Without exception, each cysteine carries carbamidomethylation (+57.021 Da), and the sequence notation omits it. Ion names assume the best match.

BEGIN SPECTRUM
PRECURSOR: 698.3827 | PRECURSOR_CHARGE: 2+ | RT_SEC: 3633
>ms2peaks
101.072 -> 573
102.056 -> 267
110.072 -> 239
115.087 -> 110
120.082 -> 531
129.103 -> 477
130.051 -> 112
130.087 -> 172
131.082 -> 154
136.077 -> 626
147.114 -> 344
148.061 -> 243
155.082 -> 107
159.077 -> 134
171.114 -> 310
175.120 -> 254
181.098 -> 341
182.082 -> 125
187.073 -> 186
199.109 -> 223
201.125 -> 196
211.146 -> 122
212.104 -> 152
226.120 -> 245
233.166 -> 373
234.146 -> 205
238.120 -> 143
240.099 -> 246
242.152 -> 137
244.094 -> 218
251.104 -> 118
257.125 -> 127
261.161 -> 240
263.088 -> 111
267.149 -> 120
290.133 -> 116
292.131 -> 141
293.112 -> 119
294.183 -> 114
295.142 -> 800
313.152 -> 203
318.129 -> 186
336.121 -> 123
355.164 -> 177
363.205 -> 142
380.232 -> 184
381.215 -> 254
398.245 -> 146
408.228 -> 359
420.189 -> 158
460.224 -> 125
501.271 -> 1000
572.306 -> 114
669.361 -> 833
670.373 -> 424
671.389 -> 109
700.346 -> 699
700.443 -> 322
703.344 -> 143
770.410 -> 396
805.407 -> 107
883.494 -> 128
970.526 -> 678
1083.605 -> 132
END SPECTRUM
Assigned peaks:
147.114 → y1 +K
501.271 → y4 +PQE
572.306 → y5 +A
669.361 → y6 +P
770.410 → y7 +T
883.494 → y8 +L
970.526 → y9 +S
1083.605 → y10 +I
212.104 → b3 +GGP
313.152 → b4 +T
129.103 → y1-H2O
130.087 → y1-NH3
295.142 → b4-H2O
408.228 → b5-H2O
355.164 → int(PQE)
101.072 → immonium Q
102.056 → immonium E
Sequence: GGPTISLTPAPQEK
How sure: confident
Next best: -
Theoretical neutral mass: 1394.7405 Da
Error: +7.4 ppm
Matched intensity: 41%
Bond coverage: 9 of 13
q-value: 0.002
Source protein: Rab family GTPase (YPT31, A0A1D8PTI2)
Species: Candida albicans
Residues whose order the peaks leave open: G1-P3, P11-E13

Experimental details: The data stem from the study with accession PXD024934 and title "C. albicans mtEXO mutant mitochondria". Species: Candida albicans. Recorded for this sample: material: isolated mitochondria; extract: FASP trypsin digest. Digestion was done with trypsin. Instrument = LTQ Orbitrap Elite; fragmentation = HCD.